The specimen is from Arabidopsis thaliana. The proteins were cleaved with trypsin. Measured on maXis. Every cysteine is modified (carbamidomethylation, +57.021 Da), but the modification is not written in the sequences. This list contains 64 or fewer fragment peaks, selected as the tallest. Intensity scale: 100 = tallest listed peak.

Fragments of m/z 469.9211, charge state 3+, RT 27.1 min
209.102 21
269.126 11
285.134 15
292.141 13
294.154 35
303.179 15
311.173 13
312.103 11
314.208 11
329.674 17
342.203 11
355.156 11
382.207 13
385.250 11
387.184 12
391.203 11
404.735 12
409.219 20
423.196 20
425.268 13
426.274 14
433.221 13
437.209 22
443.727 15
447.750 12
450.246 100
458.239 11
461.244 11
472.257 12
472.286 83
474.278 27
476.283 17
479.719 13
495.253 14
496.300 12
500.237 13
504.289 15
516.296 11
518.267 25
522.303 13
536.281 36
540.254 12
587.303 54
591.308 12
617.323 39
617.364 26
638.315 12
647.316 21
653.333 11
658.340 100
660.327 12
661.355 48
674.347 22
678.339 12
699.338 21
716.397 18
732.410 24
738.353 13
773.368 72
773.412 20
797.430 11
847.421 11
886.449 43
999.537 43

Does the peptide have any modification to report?
No modifications to list.

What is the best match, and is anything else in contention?
AHTVLLDAHFQR [confident, 99%]

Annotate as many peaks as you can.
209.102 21 b2
269.126 11 none
285.134 15 HF internal
292.141 13 b3-18
294.154 35 y4^2
303.179 15 y2
311.173 13 none
312.103 11 none
314.208 11 TVL internal
329.674 17 y5^2
342.203 11 LLD internal
355.156 11 none
382.207 13 none
385.250 11 none
387.184 12 y6^2
391.203 11 b4-18
404.735 12 none
409.219 20 b4
423.196 20 none
425.268 13 none
426.274 14 none
433.221 13 y3-17
437.209 22 none
443.727 15 y7^2
447.750 12 none
450.246 100 y3
458.239 11 none
461.244 11 none
472.257 12 none
472.286 83 none
474.278 27 none
476.283 17 none
479.719 13 none
495.253 14 none
496.300 12 none
500.237 13 none
504.289 15 b5-18
516.296 11 none
518.267 25 none
522.303 13 b5
536.281 36 none
540.254 12 none
587.303 54 y4
591.308 12 none
617.323 39 b11^2
617.364 26 none
638.315 12 none
647.316 21 none
653.333 11 none
658.340 100 y5
660.327 12 none
661.355 48 none
674.347 22 none
678.339 12 none
699.338 21 none
716.397 18 none
732.410 24 b7-18
738.353 13 none
773.368 72 y6
773.412 20 none
797.430 11 none
847.421 11 none
886.449 43 y7
999.537 43 y8

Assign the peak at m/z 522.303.
The peak at m/z 522.303 is b5: the first 5 residues (AHTVL), charge 1+.